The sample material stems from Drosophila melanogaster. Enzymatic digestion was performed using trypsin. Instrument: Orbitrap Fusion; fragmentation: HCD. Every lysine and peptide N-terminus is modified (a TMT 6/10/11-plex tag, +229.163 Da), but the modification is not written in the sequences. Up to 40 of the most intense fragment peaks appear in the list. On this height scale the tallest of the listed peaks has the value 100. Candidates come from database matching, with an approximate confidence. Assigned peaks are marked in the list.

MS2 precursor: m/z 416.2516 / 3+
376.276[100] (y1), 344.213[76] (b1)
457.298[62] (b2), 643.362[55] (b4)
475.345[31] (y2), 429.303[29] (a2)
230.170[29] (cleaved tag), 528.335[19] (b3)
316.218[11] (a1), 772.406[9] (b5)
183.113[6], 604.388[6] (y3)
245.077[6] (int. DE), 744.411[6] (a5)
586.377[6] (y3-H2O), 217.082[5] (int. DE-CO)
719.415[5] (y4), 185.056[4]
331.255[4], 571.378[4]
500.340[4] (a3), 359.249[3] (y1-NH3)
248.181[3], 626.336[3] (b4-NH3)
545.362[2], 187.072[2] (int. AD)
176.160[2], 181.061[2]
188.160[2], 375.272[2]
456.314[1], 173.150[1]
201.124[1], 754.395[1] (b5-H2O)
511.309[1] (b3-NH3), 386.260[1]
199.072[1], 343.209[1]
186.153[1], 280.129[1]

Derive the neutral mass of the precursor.
A neutral mass of 1245.733 Da follows from (m/z − 1.00728) × 3.

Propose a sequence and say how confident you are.
NLADEVK [very strong]

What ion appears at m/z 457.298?
The peak at m/z 457.298 comes from b2, that is, the first 2 residues (NL), charge 1+.

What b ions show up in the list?
b1, b2, b3, b4 and b5.